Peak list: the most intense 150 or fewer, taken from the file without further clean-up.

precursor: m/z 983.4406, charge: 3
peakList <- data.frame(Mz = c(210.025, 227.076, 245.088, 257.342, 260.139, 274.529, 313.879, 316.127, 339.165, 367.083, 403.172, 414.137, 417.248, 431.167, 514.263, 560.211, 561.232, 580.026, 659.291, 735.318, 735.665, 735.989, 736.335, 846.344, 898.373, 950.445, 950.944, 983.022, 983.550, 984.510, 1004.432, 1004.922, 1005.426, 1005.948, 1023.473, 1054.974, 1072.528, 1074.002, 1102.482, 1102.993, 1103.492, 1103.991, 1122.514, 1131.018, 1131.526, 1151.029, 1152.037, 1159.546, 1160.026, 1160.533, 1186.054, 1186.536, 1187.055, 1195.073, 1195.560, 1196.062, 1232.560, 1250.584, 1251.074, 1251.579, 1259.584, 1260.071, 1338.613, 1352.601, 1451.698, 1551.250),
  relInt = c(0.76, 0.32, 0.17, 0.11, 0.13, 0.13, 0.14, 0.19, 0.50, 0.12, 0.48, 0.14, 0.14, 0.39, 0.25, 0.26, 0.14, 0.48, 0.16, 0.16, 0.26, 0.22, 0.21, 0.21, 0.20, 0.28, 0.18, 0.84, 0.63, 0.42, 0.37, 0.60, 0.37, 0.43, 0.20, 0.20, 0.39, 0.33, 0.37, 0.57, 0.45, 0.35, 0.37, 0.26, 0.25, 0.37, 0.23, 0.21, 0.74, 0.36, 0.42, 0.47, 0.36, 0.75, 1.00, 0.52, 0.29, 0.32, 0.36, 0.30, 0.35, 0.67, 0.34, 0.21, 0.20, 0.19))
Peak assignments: b2-H2O (227.076), b2 (245.088), internal WE (316.127), a3 (403.172), b3-NH3 (414.137), b3 (431.167), y4 (514.263), b4 (560.211), y17²⁺ (1023.473), y9 (1072.528), y18²⁺ (1074.002), y19-NH3²⁺ (1122.514), y19²⁺ (1131.018), y19²⁺ isotope (1131.526), y20-NH3²⁺ (1151.029), y20²⁺ (1159.546), y21-H2O²⁺ (1186.054), y21-NH3²⁺ (1186.536), y21²⁺ (1195.073), y22-H2O²⁺ (1250.584), y22²⁺ (1259.584), y11 (1338.613), y23²⁺ (1352.601), y12 (1451.698)
Peptide call: (carb)-SNWEAGNTFTC(cam)SVLHEGLHNHHTEK
How sure: very low
Competing matches: none
Neutral mass: 2947.300 Da

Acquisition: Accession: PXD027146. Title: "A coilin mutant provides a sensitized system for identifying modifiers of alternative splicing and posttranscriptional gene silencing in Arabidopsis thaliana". Species sampled: Arabidopsis thaliana. Digestion: trypsin. Instrument: Q Exactive; fragmentation: HCD.